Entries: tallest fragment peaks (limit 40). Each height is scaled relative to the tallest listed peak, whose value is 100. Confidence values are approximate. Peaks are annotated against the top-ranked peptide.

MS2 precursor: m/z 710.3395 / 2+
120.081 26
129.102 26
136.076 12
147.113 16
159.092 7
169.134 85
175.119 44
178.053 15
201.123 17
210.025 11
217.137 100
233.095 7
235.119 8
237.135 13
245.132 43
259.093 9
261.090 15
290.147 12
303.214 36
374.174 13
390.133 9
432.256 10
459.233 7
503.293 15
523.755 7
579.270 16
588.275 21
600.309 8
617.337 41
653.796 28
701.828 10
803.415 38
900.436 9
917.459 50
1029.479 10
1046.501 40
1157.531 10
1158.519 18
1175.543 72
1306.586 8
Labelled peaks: 159.092: immonium W; 175.119: y1; 217.137: a2; 233.095: internal ME-CO; 245.132: b2; 259.093: internal EE; 261.090: internal ME; 303.214: y2; 374.174: b3; 390.133: internal MEE; 432.256: y3; 459.233: y7++; 503.293: y4; 523.755: y8++; 579.270: y9-H2O++; 588.275: y9++; 600.309: y5-NH3; 617.337: y5; 653.796: y10++; 701.828: p-NH3++; 803.415: y6; 900.436: y7-NH3; 917.459: y7; 1029.479: y8-NH3; 1046.501: y8; 1157.531: y9-H2O; 1158.519: y9-NH3; 1175.543: y9; 1306.586: y10
Candidate peptides:
1) LMEENWNAEKR | 99%
Modifications: none | Precursor error: +2.3 ppm | Share of listed intensity explained: 74% | Bond coverage: 10 of 10 | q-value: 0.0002 | Protein: Zona pellucida sperm-binding protein 3 (ZP3, P21754) | Precursor neutral mass: 1418.664 Da

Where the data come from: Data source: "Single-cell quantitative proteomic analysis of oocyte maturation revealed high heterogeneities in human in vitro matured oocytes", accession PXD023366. The analysed material came from Homo sapiens. Digest: trypsin. MS2 spectra: HCD, acquired on Q Exactive HF.